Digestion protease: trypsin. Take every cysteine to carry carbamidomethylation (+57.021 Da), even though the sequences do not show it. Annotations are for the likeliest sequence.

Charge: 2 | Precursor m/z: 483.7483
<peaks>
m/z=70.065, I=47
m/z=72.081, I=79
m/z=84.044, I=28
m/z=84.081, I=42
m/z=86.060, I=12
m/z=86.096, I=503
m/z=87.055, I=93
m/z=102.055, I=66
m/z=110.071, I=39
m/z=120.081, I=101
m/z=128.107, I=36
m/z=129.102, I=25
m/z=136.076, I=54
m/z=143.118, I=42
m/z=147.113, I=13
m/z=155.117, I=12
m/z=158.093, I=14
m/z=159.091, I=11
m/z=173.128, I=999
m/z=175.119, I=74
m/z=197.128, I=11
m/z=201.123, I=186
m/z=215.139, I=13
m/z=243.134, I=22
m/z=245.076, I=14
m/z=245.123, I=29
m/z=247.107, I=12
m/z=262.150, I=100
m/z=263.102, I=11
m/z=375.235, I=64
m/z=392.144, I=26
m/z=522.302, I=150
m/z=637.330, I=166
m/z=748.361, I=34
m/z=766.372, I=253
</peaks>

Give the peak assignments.
a2 173.128, Imm-L/I 86.096, y6 766.372, b2 201.123, y5 637.330, y4 522.302, Imm-F 120.081, y2 262.150, y1 175.119, Imm-E 102.055, y3 375.235, y6-H2O 748.361, y2-NH3 245.123, Imm-E-H2O 84.044, int EDF 392.144, int LE 243.134, y1-NH3 158.093, int ED 245.076, int LE-CO 215.139, int DF 263.102

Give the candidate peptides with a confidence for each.
SLEDFISR
Reliability: secure, 99%

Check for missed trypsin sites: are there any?
None.

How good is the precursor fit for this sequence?
The calculated m/z is 483.7482, so the error is +0.2 ppm.